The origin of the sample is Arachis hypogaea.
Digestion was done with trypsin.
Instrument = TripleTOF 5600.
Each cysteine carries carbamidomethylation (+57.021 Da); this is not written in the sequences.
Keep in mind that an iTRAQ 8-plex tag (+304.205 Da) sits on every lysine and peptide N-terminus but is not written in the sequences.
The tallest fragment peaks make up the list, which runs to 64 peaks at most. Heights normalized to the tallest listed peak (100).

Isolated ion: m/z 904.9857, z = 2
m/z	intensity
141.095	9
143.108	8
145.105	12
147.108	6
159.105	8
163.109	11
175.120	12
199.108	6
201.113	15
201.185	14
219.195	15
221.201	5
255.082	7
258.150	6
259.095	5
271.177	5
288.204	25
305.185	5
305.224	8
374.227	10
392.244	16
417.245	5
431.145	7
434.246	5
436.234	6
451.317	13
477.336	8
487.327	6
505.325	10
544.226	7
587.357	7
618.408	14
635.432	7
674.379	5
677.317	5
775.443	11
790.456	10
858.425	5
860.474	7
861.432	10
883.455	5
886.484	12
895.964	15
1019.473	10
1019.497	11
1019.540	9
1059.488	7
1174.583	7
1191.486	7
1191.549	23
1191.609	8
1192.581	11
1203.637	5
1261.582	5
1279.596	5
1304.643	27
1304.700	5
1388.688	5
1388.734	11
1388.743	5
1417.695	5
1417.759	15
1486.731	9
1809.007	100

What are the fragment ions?
175.120 is y1 +R, 288.204 is y2 +I, 417.245 is y3 +E, 587.357 is y5 +GL, 674.379 is y6 +S, 775.443 is y7 +T, 1019.497 is y9 +DE, 1191.549 is y11 +GD, 1304.643 is y12 +L, 1417.695 is y13 +L, 392.244 is b1 +S, 505.325 is b2 +L, 618.408 is b3 +L, 790.456 is b5 +GD, 271.177 is y2-NH3, 487.327 is b2-H2O, 477.336 is a2, 895.964 is precursor-H2O 2+

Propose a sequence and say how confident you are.
SLLGDDETSGLEIR (near certain)

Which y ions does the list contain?
y1, y2, y3, y5, y6, y7, y9, y11, y12 and y13.